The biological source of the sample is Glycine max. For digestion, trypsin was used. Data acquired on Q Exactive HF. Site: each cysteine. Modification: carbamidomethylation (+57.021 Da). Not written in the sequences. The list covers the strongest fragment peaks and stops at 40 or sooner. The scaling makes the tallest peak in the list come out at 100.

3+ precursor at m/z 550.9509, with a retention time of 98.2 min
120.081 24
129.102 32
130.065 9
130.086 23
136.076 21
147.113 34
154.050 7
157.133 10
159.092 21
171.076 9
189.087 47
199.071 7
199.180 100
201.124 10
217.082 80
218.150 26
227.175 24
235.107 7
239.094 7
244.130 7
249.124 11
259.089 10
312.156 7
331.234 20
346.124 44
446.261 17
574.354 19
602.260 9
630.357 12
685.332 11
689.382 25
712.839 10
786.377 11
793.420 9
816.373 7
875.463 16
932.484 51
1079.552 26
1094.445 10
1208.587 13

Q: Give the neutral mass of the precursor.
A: The value is 1649.831 Da, the product of (m/z − 1.00728) and 3.

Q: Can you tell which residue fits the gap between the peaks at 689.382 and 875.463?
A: Between the peaks lies a gap of 186.081, matching tryptophan (W), for which the residue mass is 186.079.

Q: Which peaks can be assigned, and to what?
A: 147.11 is y_1, 218.15 is y_2, 331.23 is y_3, 446.26 is y_4, 574.35 is y_5, 689.38 is y_6, 875.46 is y_7, 932.48 is y_8, 1079.55 is y_9, 1208.59 is y_10, 712.84 is y_12^2, 227.18 is b_2, 129.10 is y_1-H2O, 130.09 is y_1-NH3, 201.12 is y_2-NH3, 199.18 is a_2, 189.09 is int SE-CO, 199.07 is int SE-H2O, 217.08 is int SE, 244.13 is int DK, 346.12 is int SEE, 120.08 is immonium F, 159.09 is immonium W

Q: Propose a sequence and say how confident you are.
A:
1. ILSEEFGWDKDLAK, 99%

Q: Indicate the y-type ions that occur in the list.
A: y1, y2, y3, y4, y5, y6, y7, y8, y9, y10 and y12.

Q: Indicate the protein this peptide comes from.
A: Tr-type G domain-containing protein (LOC100804251, I1KU21), residues 619 to 632; number of other genes with the same peptide: 1.